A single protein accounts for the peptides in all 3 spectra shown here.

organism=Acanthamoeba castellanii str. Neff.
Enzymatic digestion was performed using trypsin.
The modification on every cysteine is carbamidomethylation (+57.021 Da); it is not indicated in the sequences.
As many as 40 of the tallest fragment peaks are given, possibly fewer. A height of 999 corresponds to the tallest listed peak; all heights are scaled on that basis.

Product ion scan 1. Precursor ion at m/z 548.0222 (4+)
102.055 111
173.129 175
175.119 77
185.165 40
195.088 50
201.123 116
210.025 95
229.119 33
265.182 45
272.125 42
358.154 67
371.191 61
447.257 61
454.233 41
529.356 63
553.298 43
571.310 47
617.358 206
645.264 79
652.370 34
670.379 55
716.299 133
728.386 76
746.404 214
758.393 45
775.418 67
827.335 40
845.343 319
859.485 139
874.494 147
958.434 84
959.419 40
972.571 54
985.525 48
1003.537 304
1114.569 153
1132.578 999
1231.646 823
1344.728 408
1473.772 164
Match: GHYTEGAELVEEVMDVVRR
Confidence in the match: firm
Peak assignments: 175.119 [y1], 529.356 [y4], 265.182 [y4++], 775.418 [y6], 874.494 [y7], 1003.537 [y8], 1132.578 [y9], 1231.646 [y10], 1344.728 [y11], 1473.772 [y12], 195.088 [b2], 358.154 [b3], 645.264 [b6], 716.299 [b7], 845.343 [b8], 958.434 [b9], 758.393 [y6-NH3], 985.525 [y8-H2O], 1114.569 [y9-H2O], 728.386 [y12-H2O++], 827.335 [b8-H2O], 201.123 [int. VE-CO], 229.119 [int. VE], 371.191 [int. GAEL], 102.055 [Imm-E]

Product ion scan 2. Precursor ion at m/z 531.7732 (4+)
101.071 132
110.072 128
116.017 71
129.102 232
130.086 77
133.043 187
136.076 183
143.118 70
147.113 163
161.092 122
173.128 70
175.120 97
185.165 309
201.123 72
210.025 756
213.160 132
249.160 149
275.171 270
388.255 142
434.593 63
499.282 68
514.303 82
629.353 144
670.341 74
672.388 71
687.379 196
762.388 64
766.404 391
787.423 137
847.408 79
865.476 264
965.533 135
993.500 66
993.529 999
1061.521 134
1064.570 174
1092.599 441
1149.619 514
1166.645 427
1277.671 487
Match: MREIVHVQVGQCGNQIGAK
Confidence in the match: firm
Peak assignments: 147.113 [y1], 275.171 [y3], 388.255 [y4], 687.379 [y7], 847.408 [y8], 766.404 [b6], 865.476 [b7], 993.529 [b8], 1092.599 [b9], 1149.619 [b10], 1277.671 [b11], 129.102 [y1-H2O], 130.086 [y1-NH3], 201.123 [y2-NH3], 499.282 [y5-NH3], 965.533 [a8], 185.165 [int. IV-CO], 213.160 [int. IV], 101.071 [Imm-Q], 110.072 [Imm-H], 133.043 [Imm-C(cam)]

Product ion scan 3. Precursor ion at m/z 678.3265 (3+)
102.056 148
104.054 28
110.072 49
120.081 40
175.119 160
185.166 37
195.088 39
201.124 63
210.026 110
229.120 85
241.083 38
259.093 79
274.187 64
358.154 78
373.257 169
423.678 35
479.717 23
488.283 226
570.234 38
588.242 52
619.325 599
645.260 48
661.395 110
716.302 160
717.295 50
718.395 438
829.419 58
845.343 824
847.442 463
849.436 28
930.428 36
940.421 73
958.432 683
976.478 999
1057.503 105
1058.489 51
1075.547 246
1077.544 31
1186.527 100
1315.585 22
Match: GHYTEGAELVEEVMDVVR
Confidence in the match: firm
Peak assignments: 175.119 [y1], 274.187 [y2], 373.257 [y3], 488.283 [y4], 619.325 [y5], 718.395 [y6], 847.442 [y7], 976.478 [y8], 1075.547 [y9], 195.088 [b2], 358.154 [b3], 588.242 [b5], 645.260 [b6], 716.302 [b7], 845.343 [b8], 958.432 [b9], 479.717 [b9++], 1057.503 [b10], 1315.585 [b12], 829.419 [y7-H2O], 570.234 [b5-H2O], 940.421 [b9-H2O], 930.428 [a9], 201.124 [int. VE-CO], 229.120 [int. VE], 241.083 [int. EE-H2O], 259.093 [int. EE], 102.056 [Imm-E], 104.054 [Imm-M], 110.072 [Imm-H]

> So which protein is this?
Tubulin beta chain (ACA1_080680, L8HE63).

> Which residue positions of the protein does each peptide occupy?
MREIVHVQVGQCGNQIGAK (1-19), GHYTEGAELVEEVMDVVR (130-147), GHYTEGAELVEEVMDVVRR (130-148).

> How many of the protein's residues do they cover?
38 of 481 residues, which is 8%.